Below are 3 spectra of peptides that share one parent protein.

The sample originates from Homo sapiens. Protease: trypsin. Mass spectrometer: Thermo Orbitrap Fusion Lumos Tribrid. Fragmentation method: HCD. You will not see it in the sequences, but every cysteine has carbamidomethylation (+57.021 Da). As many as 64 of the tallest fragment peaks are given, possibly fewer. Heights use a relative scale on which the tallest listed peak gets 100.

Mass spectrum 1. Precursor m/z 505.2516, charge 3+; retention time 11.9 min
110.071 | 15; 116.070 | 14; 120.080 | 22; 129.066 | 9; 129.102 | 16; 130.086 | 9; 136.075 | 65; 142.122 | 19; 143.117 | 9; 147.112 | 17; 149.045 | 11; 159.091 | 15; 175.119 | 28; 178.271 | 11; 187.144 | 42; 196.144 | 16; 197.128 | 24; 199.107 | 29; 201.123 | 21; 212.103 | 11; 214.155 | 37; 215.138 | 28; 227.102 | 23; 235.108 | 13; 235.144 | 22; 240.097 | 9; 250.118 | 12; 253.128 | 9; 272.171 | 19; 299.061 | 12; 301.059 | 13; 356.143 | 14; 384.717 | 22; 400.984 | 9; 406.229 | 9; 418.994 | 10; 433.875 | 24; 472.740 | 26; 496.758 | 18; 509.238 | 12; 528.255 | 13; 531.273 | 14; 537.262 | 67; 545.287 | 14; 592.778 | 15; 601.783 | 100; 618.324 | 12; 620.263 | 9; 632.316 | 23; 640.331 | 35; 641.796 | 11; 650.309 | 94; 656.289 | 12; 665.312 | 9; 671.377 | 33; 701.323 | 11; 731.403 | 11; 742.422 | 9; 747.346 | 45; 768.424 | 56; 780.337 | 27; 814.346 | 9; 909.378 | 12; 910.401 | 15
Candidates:
  ITPEELNCERPR	confident
Fragment ions: y1 175.119, y2 272.171, y7++ 472.740, y8++ 537.262, y9++ 601.783, y10++ 650.309, y10+++ 433.875, b2 215.138, y8-H2O++ 528.255, y9-H2O++ 592.778, y10-NH3++ 641.796, b2-H2O 197.128, a2 187.144, PEE internal 356.143

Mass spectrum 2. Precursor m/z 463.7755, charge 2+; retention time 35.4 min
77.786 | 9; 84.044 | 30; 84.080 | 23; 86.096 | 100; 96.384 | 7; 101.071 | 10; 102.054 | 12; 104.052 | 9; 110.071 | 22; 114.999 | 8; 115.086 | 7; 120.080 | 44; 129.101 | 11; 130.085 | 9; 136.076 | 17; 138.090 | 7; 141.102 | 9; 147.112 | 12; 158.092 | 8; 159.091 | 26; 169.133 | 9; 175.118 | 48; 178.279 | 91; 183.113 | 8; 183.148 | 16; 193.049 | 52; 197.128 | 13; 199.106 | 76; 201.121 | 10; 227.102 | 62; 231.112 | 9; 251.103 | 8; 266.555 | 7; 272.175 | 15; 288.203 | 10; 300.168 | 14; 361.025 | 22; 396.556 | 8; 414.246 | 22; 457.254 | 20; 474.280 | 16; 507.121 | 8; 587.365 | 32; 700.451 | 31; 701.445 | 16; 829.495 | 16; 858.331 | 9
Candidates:
  PEIIWLR	confident
Fragment ions: y1 175.118, y2 288.203, y3 474.280, y4 587.365, y5 700.451, y6 829.495, b2 227.102, y1-NH3 158.092, y3-NH3 457.254, a2 199.106, IW-CO internal 272.175, IW internal 300.168, immonium E-H2O 84.044, immonium L/I 86.096, immonium E 102.054, immonium W 159.091

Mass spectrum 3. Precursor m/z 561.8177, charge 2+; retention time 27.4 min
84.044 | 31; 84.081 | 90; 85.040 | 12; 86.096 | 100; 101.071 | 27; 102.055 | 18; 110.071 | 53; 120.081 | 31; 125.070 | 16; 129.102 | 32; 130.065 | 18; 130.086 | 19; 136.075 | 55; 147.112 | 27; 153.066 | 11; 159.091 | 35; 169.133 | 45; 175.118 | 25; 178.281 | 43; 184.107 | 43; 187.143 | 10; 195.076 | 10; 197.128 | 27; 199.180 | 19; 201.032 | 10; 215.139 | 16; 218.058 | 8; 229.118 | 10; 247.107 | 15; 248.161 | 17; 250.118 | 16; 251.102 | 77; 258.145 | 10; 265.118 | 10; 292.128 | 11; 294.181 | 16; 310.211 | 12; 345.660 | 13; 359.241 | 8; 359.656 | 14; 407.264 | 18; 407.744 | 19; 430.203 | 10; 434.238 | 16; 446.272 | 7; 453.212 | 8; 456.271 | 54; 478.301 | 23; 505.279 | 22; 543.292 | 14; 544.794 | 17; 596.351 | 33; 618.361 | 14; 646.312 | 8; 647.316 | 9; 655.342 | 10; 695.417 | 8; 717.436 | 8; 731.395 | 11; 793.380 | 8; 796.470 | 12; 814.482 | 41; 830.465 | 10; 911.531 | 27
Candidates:
  NPPPVIAWTK	confident
Fragment ions: y1 147.112, y2 248.161, y3 434.238, y6 717.436, y7 814.482, y7++ 407.744, y8 911.531, y8++ 456.271, b5 505.279, b6 618.361, y1-H2O 129.102, y1-NH3 130.086, y7-H2O 796.470, b2-NH3 195.076, b3-NH3 292.128, a2 184.107, PPV internal 294.181, PVI internal 310.211, PPVI internal 407.264, PPVIA internal 478.301, immonium K-NH3 84.081, immonium L/I 86.096, immonium W 159.091

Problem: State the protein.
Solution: Peroxidasin homolog (PXDN, Q92626).

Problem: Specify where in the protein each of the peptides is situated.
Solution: ITPEELNCERPR (236-247), PEIIWLR (275-281), NPPPVIAWTK (459-468).

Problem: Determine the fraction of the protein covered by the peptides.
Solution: covered=29; length=1479 residues; coverage=2%